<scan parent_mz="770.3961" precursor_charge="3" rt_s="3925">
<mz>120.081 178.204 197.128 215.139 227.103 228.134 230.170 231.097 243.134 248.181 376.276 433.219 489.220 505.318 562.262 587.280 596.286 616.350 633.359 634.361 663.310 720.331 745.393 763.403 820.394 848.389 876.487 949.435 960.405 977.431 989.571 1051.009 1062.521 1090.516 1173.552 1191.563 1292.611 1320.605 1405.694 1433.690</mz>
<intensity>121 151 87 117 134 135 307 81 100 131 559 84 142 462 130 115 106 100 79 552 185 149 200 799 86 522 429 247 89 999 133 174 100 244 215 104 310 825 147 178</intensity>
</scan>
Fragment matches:
ion	m/z
b8	977.431
b11	1320.605
y4	763.403
y1	376.276
y3	634.361
b7	848.389
y2	505.318
y5	876.487
a11	1292.611
cleaved tag	230.170
a8	949.435
b9	1090.516
b10-18	1173.552
y4-18	745.393
b5	663.310
b12	1433.690
b6	720.331
a12	1405.694
b8^2	489.220
y6	989.571
b4	562.262
immonium F	120.081
LT internal	215.139
b10-18^2	587.280
b10^2	596.286
b10	1191.563
EL internal	243.134
a9	1062.521
y3-18	616.350
b8-17	960.405
LT-18 internal	197.128
a7	820.394
b3	433.219
ET internal	231.097
Proposed peptides:
- RFEETGQELTELLEEEK(tmt) (99%)
Chemical formula: C97[13C]4H162N23[15N]O37; Precursor error: +1.2 ppm; Matched intensity: 92%; Bond coverage: 14 of 16; Source protein: ADP-ribosylation factor-like protein 3 (Arl3, Q9WUL7); Position in protein: 99-115; Observed mass: 2308.166 Da; Order not fixed by the main ion series: R1-E3

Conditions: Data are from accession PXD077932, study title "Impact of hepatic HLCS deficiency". Biological source: Mus musculus. Recorded for this sample: run type: fraction series; material: liver; genotype: Hlcs floxed; time: 24 h fasted; tmt mix: eGFP-injected control and iCre-injected Hlcs liver knockout; fraction: 6. The protease here was trypsin. Spectra were acquired by HCD fragmentation; the instrument was Orbitrap Fusion Lumos.